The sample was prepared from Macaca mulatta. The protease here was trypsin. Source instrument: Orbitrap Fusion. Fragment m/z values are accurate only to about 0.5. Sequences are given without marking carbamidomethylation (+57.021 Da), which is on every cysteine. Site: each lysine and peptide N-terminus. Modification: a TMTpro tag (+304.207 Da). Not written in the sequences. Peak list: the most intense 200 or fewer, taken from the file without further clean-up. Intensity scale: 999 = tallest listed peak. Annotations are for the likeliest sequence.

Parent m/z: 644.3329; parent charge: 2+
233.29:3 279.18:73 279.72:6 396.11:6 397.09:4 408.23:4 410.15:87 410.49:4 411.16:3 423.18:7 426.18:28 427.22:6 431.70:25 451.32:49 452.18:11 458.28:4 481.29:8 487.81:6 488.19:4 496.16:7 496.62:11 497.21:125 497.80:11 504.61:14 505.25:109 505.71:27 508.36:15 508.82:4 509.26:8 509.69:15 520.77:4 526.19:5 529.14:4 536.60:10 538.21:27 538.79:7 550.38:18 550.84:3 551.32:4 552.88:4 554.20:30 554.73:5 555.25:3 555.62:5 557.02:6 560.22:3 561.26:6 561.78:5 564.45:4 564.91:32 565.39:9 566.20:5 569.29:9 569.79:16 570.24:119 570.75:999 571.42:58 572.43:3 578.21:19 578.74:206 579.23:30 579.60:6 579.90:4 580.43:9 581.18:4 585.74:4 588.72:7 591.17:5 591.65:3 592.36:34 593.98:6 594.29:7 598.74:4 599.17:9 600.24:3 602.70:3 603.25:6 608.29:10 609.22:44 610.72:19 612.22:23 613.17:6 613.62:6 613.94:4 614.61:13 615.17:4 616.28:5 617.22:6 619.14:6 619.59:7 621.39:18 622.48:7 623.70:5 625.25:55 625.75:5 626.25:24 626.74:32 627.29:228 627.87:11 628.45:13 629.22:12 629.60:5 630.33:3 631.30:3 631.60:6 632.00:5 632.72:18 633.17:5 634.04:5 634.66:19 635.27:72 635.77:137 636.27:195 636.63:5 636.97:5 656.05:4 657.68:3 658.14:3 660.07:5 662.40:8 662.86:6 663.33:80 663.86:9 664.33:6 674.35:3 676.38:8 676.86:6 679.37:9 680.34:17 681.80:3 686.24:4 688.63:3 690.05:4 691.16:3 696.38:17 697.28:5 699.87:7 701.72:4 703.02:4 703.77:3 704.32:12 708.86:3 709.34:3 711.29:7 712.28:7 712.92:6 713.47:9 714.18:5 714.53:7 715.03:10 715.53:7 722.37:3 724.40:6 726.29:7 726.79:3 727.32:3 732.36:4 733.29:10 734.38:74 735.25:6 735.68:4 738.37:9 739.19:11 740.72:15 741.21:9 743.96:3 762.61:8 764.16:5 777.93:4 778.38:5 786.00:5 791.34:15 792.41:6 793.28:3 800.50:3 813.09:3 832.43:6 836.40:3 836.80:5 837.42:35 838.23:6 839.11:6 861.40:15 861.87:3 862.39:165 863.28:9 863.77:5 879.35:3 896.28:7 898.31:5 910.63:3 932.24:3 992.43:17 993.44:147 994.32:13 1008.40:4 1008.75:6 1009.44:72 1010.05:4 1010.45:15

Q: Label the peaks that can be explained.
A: {"279.18": "y2 +FL", "426.18": "y3 +M[Oxidation]", "497.21": "y4 +A", "554.20": "y5 +G", "625.25": "y6 +A", "592.36": "b3 +GTE", "663.33": "b4 +A", "734.38": "b5 +A", "862.39": "b7 +GA", "1009.44": "b8 +M[Oxidation]", "636.27": "parent-NH3^2", "427.22": "y3 iso1", "735.25": "b5 iso1", "863.28": "b7 iso1"}

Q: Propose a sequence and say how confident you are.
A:
#1 GTEAAGAM[Oxidation]FL [confident, 99%]